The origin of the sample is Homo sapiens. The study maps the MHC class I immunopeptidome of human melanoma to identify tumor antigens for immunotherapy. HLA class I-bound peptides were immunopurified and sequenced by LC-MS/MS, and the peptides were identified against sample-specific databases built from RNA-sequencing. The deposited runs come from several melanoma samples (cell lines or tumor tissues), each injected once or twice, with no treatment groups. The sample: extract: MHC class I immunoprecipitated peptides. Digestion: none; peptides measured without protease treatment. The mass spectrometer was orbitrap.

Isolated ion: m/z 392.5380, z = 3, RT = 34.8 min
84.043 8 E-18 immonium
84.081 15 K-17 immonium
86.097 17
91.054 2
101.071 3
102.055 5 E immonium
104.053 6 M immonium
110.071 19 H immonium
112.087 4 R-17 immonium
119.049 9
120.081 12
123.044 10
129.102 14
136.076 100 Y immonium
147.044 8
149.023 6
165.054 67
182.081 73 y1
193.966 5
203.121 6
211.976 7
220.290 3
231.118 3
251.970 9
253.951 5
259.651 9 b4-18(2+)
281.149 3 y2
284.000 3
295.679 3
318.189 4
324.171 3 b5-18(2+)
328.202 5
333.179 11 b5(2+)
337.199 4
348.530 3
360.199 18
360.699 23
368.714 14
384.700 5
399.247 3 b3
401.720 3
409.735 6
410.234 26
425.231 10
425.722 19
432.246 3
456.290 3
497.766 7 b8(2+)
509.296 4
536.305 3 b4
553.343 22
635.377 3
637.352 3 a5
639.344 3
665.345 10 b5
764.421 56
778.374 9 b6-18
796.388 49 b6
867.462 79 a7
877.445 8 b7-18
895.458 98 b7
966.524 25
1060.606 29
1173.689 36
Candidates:
#1 RNKHEMVVY | firm
Calculated mass: 1174.5917 Da | Precursor mass error: +0.4 ppm | Protein: Coatomer subunit gamma-1 (COPG1, Q9Y678) | Species: Homo sapiens | Measured neutral mass: 1174.592 Da